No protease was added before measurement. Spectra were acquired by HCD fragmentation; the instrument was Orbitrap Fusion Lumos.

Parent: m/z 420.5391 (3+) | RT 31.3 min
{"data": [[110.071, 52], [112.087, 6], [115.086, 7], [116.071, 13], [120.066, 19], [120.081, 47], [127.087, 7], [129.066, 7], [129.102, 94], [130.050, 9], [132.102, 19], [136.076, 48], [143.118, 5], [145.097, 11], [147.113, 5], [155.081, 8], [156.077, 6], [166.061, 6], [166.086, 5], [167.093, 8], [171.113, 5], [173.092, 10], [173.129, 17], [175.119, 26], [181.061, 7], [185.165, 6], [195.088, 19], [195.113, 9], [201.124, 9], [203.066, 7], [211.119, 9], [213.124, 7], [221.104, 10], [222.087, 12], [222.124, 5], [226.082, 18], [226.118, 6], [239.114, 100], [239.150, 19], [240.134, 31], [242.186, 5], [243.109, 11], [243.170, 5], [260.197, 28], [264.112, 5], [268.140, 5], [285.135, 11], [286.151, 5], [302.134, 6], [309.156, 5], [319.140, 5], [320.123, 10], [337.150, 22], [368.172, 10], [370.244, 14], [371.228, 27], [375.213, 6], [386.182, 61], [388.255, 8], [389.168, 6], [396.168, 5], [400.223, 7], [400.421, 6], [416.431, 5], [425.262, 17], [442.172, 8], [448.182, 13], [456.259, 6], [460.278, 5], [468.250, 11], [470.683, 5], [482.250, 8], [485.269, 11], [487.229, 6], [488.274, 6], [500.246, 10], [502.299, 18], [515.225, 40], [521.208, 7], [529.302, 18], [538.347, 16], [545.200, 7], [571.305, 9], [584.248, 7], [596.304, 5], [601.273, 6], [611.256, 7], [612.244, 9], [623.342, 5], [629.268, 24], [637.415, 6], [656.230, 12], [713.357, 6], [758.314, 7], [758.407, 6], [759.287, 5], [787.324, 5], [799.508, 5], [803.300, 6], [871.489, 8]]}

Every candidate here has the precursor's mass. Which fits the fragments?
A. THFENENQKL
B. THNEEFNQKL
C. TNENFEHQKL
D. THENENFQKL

Option A.

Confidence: 0.99
What each peak is: 132.102 y1, 260.197 y2, 388.255 y3, 502.299 y4, 239.114 b2, 386.182 b3, 515.225 b4, 629.268 b5, 758.314 b6, 242.186 y2-H2O, 243.170 y2-NH3, 370.244 y3-H2O, 371.228 y3-NH3, 485.269 y4-NH3, 221.104 b2-H2O, 368.172 b3-H2O, 611.256 b5-H2O, 612.244 b5-NH3, 211.119 a2, 487.229 a4, 601.273 a5, 500.246 internal ENQK, 110.071 H immonium, 120.081 F immonium